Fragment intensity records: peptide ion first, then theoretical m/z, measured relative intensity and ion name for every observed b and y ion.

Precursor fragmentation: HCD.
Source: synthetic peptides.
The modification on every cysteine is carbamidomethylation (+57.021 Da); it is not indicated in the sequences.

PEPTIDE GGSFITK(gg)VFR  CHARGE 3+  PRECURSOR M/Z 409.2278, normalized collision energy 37
mass_to_charge 115.050; relInt 19; assignment b2+
mass_to_charge 175.119; relInt 40; assignment y1+
mass_to_charge 202.082; relInt 11; assignment b3+
mass_to_charge 322.187; relInt 69; assignment y2+
mass_to_charge 332.200; relInt 3; assignment y4++
mass_to_charge 349.151; relInt 2; assignment b4+
mass_to_charge 382.724; relInt 7; assignment y5++
mass_to_charge 421.256; relInt 100; assignment y3+
mass_to_charge 439.266; relInt 3; assignment y6++
mass_to_charge 663.394; relInt 32; assignment y4+
mass_to_charge 764.441; relInt 62; assignment y5+
mass_to_charge 877.525; relInt 15; assignment y6+

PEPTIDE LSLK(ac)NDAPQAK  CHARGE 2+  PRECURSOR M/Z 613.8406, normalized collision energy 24
mass_to_charge 147.113; relInt 11; assignment y1+
mass_to_charge 201.123; relInt 16; assignment b2+
mass_to_charge 218.150; relInt 12; assignment y2+
mass_to_charge 314.207; relInt 1; assignment b3+
mass_to_charge 346.208; relInt 3; assignment y3+
mass_to_charge 443.261; relInt 63; assignment y4+
mass_to_charge 457.241; relInt 29; assignment y8++
mass_to_charge 484.313; relInt 22; assignment b4+
mass_to_charge 505.269; relInt 4; assignment b9++
mass_to_charge 513.783; relInt 100; assignment y9++
mass_to_charge 514.298; relInt 47; assignment y5+
mass_to_charge 557.299; relInt 31; assignment y10++
mass_to_charge 598.356; relInt 6; assignment b5+
mass_to_charge 629.325; relInt 22; assignment y6+
mass_to_charge 713.383; relInt 11; assignment b6+
mass_to_charge 743.368; relInt 90; assignment y7+
mass_to_charge 784.420; relInt 14; assignment b7+
mass_to_charge 913.474; relInt 55; assignment y8+
mass_to_charge 1009.531; relInt 5; assignment b9+
mass_to_charge 1026.558; relInt 24; assignment y9+
mass_to_charge 1080.568; relInt 6; assignment b10+
mass_to_charge 1113.590; relInt 9; assignment y10+

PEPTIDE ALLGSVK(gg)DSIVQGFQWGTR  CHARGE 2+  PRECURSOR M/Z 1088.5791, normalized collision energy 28
mass_to_charge 175.119; relInt 15; assignment y1+
mass_to_charge 185.128; relInt 16; assignment b2+
mass_to_charge 276.167; relInt 9; assignment y2+
mass_to_charge 333.188; relInt 38; assignment y3+
mass_to_charge 355.234; relInt 8; assignment b4+
mass_to_charge 442.266; relInt 11; assignment b5+
mass_to_charge 519.267; relInt 35; assignment y4+
mass_to_charge 541.334; relInt 9; assignment b6+
mass_to_charge 599.346; relInt 9; assignment b11++
mass_to_charge 647.326; relInt 33; assignment y5+
mass_to_charge 783.472; relInt 25; assignment b7+
mass_to_charge 794.394; relInt 10; assignment y6+
mass_to_charge 818.416; relInt 19; assignment y13++
mass_to_charge 851.416; relInt 76; assignment y7+
mass_to_charge 867.950; relInt 14; assignment y14++
mass_to_charge 898.499; relInt 23; assignment b8+
mass_to_charge 911.466; relInt 11; assignment y15++
mass_to_charge 939.977; relInt 46; assignment y16++
mass_to_charge 979.474; relInt 100; assignment y8+
mass_to_charge 985.531; relInt 12; assignment b9+
mass_to_charge 996.518; relInt 26; assignment y17++
mass_to_charge 1078.543; relInt 72; assignment y9+
mass_to_charge 1098.615; relInt 24; assignment b10+
mass_to_charge 1191.627; relInt 16; assignment y10+
mass_to_charge 1197.684; relInt 27; assignment b11+
mass_to_charge 1278.659; relInt 50; assignment y11+
mass_to_charge 1325.742; relInt 20; assignment b12+
mass_to_charge 1393.686; relInt 62; assignment y12+
mass_to_charge 1635.824; relInt 35; assignment y13+